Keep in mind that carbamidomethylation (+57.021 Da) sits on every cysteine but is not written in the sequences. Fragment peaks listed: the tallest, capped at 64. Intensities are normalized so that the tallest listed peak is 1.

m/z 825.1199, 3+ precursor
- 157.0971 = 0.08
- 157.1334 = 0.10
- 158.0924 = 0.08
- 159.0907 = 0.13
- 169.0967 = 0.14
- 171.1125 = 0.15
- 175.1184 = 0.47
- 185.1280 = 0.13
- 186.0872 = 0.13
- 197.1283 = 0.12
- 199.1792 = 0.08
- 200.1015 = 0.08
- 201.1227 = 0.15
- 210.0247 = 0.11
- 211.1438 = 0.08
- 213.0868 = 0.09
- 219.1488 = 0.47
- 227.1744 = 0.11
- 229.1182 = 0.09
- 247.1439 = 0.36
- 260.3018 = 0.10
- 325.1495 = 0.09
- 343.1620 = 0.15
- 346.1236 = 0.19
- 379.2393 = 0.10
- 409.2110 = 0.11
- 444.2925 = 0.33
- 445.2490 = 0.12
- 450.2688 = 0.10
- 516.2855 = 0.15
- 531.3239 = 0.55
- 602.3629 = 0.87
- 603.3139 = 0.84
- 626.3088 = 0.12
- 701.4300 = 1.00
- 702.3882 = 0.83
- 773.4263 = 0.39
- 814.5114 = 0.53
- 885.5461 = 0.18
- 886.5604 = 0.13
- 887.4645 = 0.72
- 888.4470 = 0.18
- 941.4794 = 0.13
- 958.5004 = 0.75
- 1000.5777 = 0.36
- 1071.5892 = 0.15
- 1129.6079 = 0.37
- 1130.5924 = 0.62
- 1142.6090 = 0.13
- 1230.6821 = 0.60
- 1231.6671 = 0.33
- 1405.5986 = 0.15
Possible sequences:
  FVEAGKLDGAAAITEDALVASGLVR (confidence 0.90)
Mods: none; Calculated mass: 2472.3224 Da; Precursor mass error: +6.2 ppm; Intensity explained: 53%; Bonds covered: 12 of 24; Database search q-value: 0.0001; Protein's organism: Ruegeria pomeroyi; Order taken from the database: F1-V2, E3-A12, G22-V24
Interpreted peaks: AI-CO internal (157.1334); y1-NH3 (158.0924); VA internal (171.1125); y1 (175.1184); AI internal (185.1280); GAA internal (200.1015); VE-CO internal (201.1227); a2 (219.1488); VE internal (229.1182); b2 (247.1439); TED internal (346.1236); y4 (444.2925); y5 (531.3239); y6 (602.3629); y7 (701.4300); y8 (814.5114); y9 (885.5461); y10 (1000.5777); y11 (1129.6079); b12 (1130.5924); y12 (1230.6821)

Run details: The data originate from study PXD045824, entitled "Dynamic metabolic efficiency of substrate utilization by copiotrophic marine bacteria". The study covers Alteromonas macleodii and Ruegeria pomeroyi DSS-3. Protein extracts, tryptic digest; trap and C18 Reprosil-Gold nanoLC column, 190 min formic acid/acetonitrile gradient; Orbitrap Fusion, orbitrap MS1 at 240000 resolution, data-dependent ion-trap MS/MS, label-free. Experimental condition: strain: DSS-3; material: cells; medium: acetate. The peptides result from digestion with trypsin. Mass spectrometer: Orbitrap Fusion.